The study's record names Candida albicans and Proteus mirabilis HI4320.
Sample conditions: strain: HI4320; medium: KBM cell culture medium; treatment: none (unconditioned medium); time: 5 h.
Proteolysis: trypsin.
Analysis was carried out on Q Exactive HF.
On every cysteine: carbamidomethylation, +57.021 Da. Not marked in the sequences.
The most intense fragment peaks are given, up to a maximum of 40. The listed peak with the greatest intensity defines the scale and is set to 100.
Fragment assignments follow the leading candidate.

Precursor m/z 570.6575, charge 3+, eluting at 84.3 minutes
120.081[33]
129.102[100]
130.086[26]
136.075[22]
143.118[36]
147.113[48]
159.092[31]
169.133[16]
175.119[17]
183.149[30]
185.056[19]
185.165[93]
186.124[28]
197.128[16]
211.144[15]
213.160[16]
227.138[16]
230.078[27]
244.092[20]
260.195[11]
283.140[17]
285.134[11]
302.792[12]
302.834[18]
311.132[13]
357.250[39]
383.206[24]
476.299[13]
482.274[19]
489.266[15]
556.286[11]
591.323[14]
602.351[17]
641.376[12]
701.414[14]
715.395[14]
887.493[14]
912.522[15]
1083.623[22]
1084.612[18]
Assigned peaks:
y1 +K	147.113
y4 +DQV	489.266
y5 +I	602.351
y6 +V	701.414
y7 +W	887.493
y9 +PV	1083.623
b2 +LV	213.160
y1-H2O	129.102
y1-NH3	130.086
a2	185.165
internal PVW	383.206
internal PVWV	482.274
Imm-W	159.092
Proposed peptide: LVNDGKPVWVIDQVK
Confidence: 0.99
Formula: C79H128N20O22
Matched intensity: 46%
Cleavages seen: 7 of 14
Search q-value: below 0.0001
Source protein: UDP-N-acetyl-D-mannosamine dehydrogenase (rffD, B4F1W0)
Species: Proteus mirabilis